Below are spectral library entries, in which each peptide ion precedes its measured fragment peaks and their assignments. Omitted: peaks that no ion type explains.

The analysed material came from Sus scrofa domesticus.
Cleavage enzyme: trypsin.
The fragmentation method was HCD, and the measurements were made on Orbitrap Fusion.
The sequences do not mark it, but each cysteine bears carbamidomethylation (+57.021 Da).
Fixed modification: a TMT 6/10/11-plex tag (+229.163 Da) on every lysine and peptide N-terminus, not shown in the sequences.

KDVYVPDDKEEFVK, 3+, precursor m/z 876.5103
(136.076, 0.101) (Y immonium)
(230.170, 1.000) (intact tag)
(376.275, 0.457) (y1)
(532.330, 0.070) (b5(2+))
(587.425, 0.100) (b1)
(619.380, 0.515) (y6(2+))
(676.893, 0.201) (y7(2+))
(702.453, 0.120) (b2)
(782.934, 0.114) (y9(2+))
(964.588, 0.063) (b4)
Match probability: 99%

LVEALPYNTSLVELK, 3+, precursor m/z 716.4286
(136.076, 0.098) (Y immonium)
(173.128, 0.021) (int. SL-28)
(198.087, 0.029) (int. NT-18)
(201.123, 0.040) (int. SL)
(216.098, 0.055) (int. NT)
(229.118, 0.021) (int. VE)
(230.170, 0.211) (intact tag)
(233.128, 0.121) (int. PY-28)
(261.123, 0.070) (int. PY)
(278.114, 0.025) (int. YN)
(315.259, 0.032) (a1)
(343.254, 0.071) (b1)
(375.166, 0.186) (int. PYN)
(376.276, 0.511) (y1)
(442.323, 0.082) (b2)
(476.214, 0.026) (int. PYNT)
(489.360, 0.329) (y2)
(571.365, 0.207) (b3)
(600.392, 0.053) (y3-18)
(614.408, 0.046) (a4)
(618.402, 0.403) (y3)
(642.402, 0.604) (b4)
(727.491, 0.097) (a5)
(737.474, 0.035) (b5-18)
(755.486, 1.000) (b5)
(830.554, 0.088) (y5)
(917.586, 0.066) (y6)
(1015.602, 0.117) (b7)
(1018.634, 0.037) (y7)
(1129.646, 0.023) (b8)
(1130.643, 0.023) (b8+i)
Match probability: 99%

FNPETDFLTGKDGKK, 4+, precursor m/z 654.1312
(120.081, 0.281) (F immonium)
(230.170, 1.000) (intact tag)
(349.243, 0.106) (a1)
(376.275, 0.337) (y1)
(377.239, 0.217) (b1)
(395.781, 0.843) (y3(2+))
(453.294, 0.134) (y4(2+))
(491.281, 0.577) (b2)
(561.025, 0.281) (y9(3+))
(633.048, 0.072) (y11(3+))
(649.629, 0.074) (precursor-18(4+))
(649.878, 0.150) (precursor-17(4+))
(660.434, 0.130) (y6(2+))
(708.416, 0.096) (y13(3+))
(710.958, 0.249) (y7(2+))
(717.376, 0.148) (b4)
(767.498, 0.133) (y8(2+))
(790.554, 0.263) (y3)
(841.033, 0.121) (y9(2+))
(905.581, 0.108) (y4)
(912.482, 0.234) (b12(2+))
(933.450, 0.397) (b6)
(949.072, 0.109) (y11(2+))
(1080.520, 0.074) (b7)
Match probability: 99%

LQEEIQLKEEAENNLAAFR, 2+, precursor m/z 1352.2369
(158.092, 0.038) (y1-17)
(175.119, 0.244) (y1)
(230.170, 1.000) (intact tag)
(305.159, 0.047) (y2-17)
(315.259, 0.239) (a1)
(322.188, 0.092) (y2)
(343.254, 0.382) (b1)
(393.224, 0.084) (y3)
(443.319, 0.079) (a2)
(464.261, 0.120) (y4)
(471.313, 0.211) (b2)
(572.361, 0.108) (a3)
(577.345, 0.047) (y5)
(600.355, 0.268) (b3)
(691.386, 0.070) (y6)
(701.404, 0.123) (a4)
(729.398, 0.403) (b4)
(805.429, 0.160) (y7)
(814.487, 0.118) (a5)
(842.479, 0.149) (b5)
(931.507, 0.064) (y14(2+))
(934.468, 0.058) (y8)
(942.547, 0.050) (a6)
(970.540, 0.158) (b6)
(1005.509, 0.134) (y9)
(1064.071, 0.106) (b14(2+))
(1083.621, 0.073) (b7)
(1134.551, 0.147) (y10)
(1181.117, 0.080) (y18(2+))
(1263.588, 0.119) (y11)
(1343.726, 0.195) (precursor-17(2+))
Match probability: 99%

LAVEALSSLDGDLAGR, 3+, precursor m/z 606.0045
(102.055, 0.081) (E immonium)
(158.092, 0.056) (y1-17)
(173.128, 0.154) (int. LS-28)
(175.119, 0.153) (y1)
(183.113, 0.049) (int. LS-18)
(201.123, 0.093) (int. LS)
(229.118, 0.056) (int. VE)
(230.170, 0.440) (intact tag)
(232.140, 0.089) (y2)
(288.082, 0.077) (int. DGD)
(303.177, 0.068) (y3)
(315.259, 0.057) (a1)
(343.254, 0.165) (b1)
(414.291, 0.255) (b2)
(416.262, 0.346) (y4)
(513.360, 0.341) (b3)
(588.310, 0.516) (y6)
(614.408, 0.056) (a4)
(642.402, 0.968) (b4)
(685.444, 0.103) (a5)
(703.337, 0.530) (y7)
(713.439, 1.000) (b5)
(816.421, 0.168) (y8)
(826.522, 0.150) (b6)
(895.545, 0.049) (b7-18)
(903.452, 0.154) (y9)
(913.551, 0.050) (b7)
(982.576, 0.084) (b8-18)
(990.484, 0.192) (y10)
Match probability: 99%